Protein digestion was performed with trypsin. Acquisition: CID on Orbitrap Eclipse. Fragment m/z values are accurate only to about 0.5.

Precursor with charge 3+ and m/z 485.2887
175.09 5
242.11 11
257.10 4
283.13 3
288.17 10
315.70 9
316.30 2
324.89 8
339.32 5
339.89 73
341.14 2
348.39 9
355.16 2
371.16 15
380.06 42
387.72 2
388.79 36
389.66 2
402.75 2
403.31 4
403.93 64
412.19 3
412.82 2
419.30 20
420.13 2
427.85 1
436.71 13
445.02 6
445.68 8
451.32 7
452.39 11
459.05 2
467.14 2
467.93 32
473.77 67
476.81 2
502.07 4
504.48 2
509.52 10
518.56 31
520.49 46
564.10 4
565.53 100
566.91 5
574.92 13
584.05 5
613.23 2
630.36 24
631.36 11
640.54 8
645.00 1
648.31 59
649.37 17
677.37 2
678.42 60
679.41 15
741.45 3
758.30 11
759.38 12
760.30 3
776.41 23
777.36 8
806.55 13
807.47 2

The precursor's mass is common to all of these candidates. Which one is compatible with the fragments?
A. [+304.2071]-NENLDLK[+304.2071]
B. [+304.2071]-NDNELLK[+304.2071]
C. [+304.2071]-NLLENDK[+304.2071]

B
Series b and y, matched ions: 7 for A, 11 for B and 5 for C.

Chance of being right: 0.90
Annotated peaks: {"324.89": "b3++", "339.32": "y3++", "403.93": "y4++", "419.30": "b1+", "420.13": "b1+ isotope", "436.71": "b5-H2O++", "445.68": "b5++", "451.32": "y1+", "509.52": "y6-H2O++", "518.56": "y6++", "630.36": "b3-H2O+", "648.31": "b3+", "649.37": "b3+ isotope", "677.37": "y3+", "759.38": "b4-H2O+", "760.30": "b4-H2O+ isotope", "806.55": "y4+", "807.47": "y4+ isotope"}